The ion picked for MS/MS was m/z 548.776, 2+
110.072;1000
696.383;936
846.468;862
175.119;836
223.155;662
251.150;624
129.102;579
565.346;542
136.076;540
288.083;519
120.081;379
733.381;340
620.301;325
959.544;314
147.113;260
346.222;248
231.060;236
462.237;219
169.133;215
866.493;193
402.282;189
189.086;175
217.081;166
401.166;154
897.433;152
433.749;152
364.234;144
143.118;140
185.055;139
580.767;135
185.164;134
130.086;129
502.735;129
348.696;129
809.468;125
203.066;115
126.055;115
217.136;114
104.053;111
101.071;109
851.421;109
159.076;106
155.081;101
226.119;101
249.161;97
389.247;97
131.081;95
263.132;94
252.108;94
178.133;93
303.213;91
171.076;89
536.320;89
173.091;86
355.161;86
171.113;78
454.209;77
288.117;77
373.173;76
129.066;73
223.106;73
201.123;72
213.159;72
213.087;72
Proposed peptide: DDGLMYVKR, probability 99%
PTMs: none
Calculated monoisotopic mass: 1095.5383 Da
Order taken from the database: none
Peak assignments:
y1+: 175.119
y2+: 303.213
y3+: 402.282
y4+: 565.346
y5+: 696.383
y5++: 348.696
y6+: 809.468
y7+: 866.493
y7++: 433.749
b2+: 231.060
b3+: 288.083
b4+: 401.166
a2+: 203.066
a4+: 373.173
immonium M: 104.053
immonium Y: 136.076

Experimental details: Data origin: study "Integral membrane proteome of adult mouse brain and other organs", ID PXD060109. Organism(s): Mus musculus. The peptides come from proteins digested with trypsin.